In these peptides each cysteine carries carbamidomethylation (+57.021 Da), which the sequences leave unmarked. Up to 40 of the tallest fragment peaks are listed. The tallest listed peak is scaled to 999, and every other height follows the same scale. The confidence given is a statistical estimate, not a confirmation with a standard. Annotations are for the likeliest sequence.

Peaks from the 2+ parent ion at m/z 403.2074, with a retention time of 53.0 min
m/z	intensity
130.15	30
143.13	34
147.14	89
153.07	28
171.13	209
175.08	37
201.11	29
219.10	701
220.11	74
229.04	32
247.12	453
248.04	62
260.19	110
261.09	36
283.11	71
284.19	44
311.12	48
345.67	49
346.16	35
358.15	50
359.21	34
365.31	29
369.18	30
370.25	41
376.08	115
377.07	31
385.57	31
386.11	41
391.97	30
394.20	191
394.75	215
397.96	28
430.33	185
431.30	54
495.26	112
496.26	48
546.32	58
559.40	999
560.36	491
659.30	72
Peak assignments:
  130.15 y1-NH3
  147.14 y1
  219.10 a2
  229.04 b2-H2O
  247.12 b2
  260.19 y2
  358.15 b3-H2O
  376.08 b3
  377.07 b3 isotope
  394.20 prec-H2O 2+
  430.33 y4
  431.30 y4 isotope
  546.32 b5
  559.40 y5
  560.36 y5 isotope
  659.30 b6
Putative peptide: DMEAVLK
Confidence: 0.99
PTMs: none; Elemental formula: C34H60N8O12S; Calculated mass: 804.4051 Da; Precursor error: -6.1 ppm; Share of listed intensity explained: 72%; Cleavages seen: 4 of 6; Protein match: Pyruvate kinase (AB1Y20_006567, A0AB34IXT3); Organism: Prymnesium parvum; Precursor neutral mass: 804.400 Da; Order taken from the database: D1-M2, A4-V5

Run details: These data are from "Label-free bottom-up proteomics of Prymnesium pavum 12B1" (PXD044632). The sample under study is from Prymnesium parvum. Conditions of this sample: strain: 12B1; material: lyophilized cell pellet; extract: tryptic peptides (urea/SDS lysate). Protease used: trypsin. How were the spectra acquired? On Orbitrap Fusion, using CID. Fragment m/z values are accurate only to about 0.5.